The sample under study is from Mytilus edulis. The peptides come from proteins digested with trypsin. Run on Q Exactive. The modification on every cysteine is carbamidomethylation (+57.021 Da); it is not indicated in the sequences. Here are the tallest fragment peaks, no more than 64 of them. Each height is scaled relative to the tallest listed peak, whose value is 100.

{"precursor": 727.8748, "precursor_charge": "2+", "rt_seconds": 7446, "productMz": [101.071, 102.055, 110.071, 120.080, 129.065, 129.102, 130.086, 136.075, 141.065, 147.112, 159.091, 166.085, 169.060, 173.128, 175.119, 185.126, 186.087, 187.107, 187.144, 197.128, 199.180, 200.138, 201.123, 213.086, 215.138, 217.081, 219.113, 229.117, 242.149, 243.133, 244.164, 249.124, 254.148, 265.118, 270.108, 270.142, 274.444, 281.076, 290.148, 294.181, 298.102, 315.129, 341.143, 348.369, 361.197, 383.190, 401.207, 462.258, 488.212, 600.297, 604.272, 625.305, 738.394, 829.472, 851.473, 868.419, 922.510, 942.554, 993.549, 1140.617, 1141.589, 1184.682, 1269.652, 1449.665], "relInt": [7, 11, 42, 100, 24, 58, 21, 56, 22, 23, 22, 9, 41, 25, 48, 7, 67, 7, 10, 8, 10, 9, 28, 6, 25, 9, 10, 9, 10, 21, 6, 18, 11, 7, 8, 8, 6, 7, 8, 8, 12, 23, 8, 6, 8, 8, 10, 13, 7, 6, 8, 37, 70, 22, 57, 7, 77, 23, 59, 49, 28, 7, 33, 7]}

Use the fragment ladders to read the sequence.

Taking the precursor at m/z 727.8748 with its charge of 2+, we get a neutral mass of 1453.735 Da.

y ladder, read from the C-terminal end, beginning with water plus a proton (19.018):
y1 175.119: +156.101 = R
y2 361.197: +186.078 = W
y4 625.305: +264.108 = a mass that would fit T + Y
y5 738.394: +113.089 = L/I
y6 851.473: +113.079 = L/I
y7 922.510: +71.037 = A
y8 993.549: +71.039 = A
y9 1140.617: +147.068 = F
y10 1269.652: +129.035 = E
The gap from the last y ion to the whole peptide (MH+) is 185.09, which corresponds to a mass that would fit A + N, or G + Q

Series: b; read from: N-terminus; start: a proton (1.007):
b2 186.087: +185.080 = a mass that would fit A + N, or G + Q
b3 315.129: +129.042 = E
b 604.272: +289.143 = a gap, not read here

From these steps alone: [gap 185.080]EFAALL[gap 264.108]WR. L = Leu or Ile.

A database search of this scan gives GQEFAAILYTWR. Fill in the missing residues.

185.080: GQ, 185.080 by calculation
264.108: YT, 264.111 by calculation
The whole peptide comes to 1453.735 Da, against 1453.735 measured.

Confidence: 0.99
Marked peaks:
y1 175.12
y2 361.20
y4 625.31
y5 738.39
y6 851.47
y7 922.51
y8 993.55
y9 1140.62
y10 1269.65
b2 186.09
b3 315.13
b6 604.27
b2-17 169.06
b3-17 298.10
int AI 185.13
int FA 219.11
int YT 265.12
int FAA 290.15
imm(Q) 101.07
imm(E) 102.06
imm(F) 120.08
imm(Y) 136.08
imm(W) 159.09